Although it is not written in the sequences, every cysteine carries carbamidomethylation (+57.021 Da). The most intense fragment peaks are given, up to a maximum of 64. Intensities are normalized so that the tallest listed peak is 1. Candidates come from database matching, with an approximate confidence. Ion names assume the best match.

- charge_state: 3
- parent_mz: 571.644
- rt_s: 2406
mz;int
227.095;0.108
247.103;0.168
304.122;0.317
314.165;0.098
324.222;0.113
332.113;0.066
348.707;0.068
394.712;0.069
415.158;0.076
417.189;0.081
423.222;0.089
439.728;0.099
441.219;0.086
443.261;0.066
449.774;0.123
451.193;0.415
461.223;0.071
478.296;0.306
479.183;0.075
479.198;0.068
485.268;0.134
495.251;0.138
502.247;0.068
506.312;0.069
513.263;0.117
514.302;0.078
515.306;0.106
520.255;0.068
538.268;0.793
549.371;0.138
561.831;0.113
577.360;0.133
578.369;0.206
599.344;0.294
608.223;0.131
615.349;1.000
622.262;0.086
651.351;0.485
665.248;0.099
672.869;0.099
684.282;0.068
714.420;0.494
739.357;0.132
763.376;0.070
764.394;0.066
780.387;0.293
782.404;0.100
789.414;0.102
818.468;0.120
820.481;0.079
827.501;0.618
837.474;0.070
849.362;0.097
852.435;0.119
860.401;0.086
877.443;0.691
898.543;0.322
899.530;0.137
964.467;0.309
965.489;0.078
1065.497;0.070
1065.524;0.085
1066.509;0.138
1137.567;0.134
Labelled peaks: 324.222 [b3]; 441.219 [y3]; 478.296 [b5]; 513.263 [int. PGVATS]; 520.255 [y4-H2O]; 538.268 [y4]; 549.371 [a6]; 577.360 [b6]; 651.351 [y5]; 763.376 [y6-NH3]; 780.387 [y6]; 818.468 [b9-H2O]; 860.401 [y7-NH3]; 877.443 [y7]; 964.467 [y8]; 1065.524 [y9]
Top hit: PILPGVATSPELPEHR (very high, 99%)
Modifications: none | Formula: C77H125N21O23 | Monoisotopic mass: 1711.9257 Da | Intensity explained: 34% | Backbone bonds with an ion: 10 of 15 | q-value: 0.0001 | Specificity: one end was not made by the enzyme | Order not fixed by the main ion series: P1-L3, P4-G5, E14-R16

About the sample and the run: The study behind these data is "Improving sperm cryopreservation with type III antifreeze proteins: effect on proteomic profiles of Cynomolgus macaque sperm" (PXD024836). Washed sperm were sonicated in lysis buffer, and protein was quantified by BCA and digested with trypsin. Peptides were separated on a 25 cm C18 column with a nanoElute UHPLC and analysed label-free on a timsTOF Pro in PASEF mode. Conditions of this sample: organism: Macaca fascicularis; material: sperm. The peptides result from digestion with trypsin. Instrument = timsTOF Pro.